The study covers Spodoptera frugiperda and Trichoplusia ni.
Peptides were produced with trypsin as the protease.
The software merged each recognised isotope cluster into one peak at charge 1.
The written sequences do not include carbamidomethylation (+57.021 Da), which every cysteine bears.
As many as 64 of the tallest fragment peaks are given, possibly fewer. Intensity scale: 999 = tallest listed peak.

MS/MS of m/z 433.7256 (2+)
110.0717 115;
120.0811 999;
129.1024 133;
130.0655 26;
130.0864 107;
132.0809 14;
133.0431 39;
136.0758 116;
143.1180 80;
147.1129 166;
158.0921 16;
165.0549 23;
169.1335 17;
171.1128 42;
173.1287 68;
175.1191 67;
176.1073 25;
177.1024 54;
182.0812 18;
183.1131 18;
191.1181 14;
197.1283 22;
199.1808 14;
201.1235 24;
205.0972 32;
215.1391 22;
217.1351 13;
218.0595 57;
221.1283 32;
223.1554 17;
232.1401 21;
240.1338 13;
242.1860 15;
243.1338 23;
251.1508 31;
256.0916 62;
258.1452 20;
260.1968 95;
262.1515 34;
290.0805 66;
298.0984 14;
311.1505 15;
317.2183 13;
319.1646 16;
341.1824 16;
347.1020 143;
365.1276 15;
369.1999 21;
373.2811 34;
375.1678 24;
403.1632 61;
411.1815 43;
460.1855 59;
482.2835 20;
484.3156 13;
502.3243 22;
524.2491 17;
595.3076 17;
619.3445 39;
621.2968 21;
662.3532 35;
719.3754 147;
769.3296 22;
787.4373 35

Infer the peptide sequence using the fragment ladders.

With a charge of 2+, the precursor at m/z 433.7256 amounts to 865.437 Da as a neutral molecule.

The y ions, taken from the C-terminus, build up from water plus a proton (19.018):
y1 147.1129: +128.0951 = K
y2 260.1968: +113.0839 = L/I
y3 373.2811: +113.0843 = L/I
y4 502.3243: +129.0432 = E
y5 662.3532: +160.0289 = C(+57.02)
y6 719.3754: +57.0222 = G
Step from the final y ion to the whole peptide (MH+): 147.07 = F

b series (read from the N-terminus; start 1.007, a proton):
b2 205.0972: +204.0899 = a gap that may be F + G (this step gives no order)
b3 365.1276: +160.0304 = C(+57.02)

The peptide in the match is FGCEILK, at 865.437 Da by calculation. These steps cannot tell L from I.

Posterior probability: 0.99
Fragment matches:
Imm-F	120.08
y1-H2O	129.10
y1-NH3	130.09
Imm-C(cam)	133.04
y1	147.11
a2	177.10
b2	205.10
internal EI-CO	215.14
internal GC	218.06
y2-H2O	242.19
internal EI	243.13
y2	260.20
internal CE	290.08
internal GCE	347.10
b3	365.13
y3	373.28
internal CEI	403.16
internal GCEI	460.19
y4-H2O	484.32
y4	502.32
y5	662.35
y6	719.38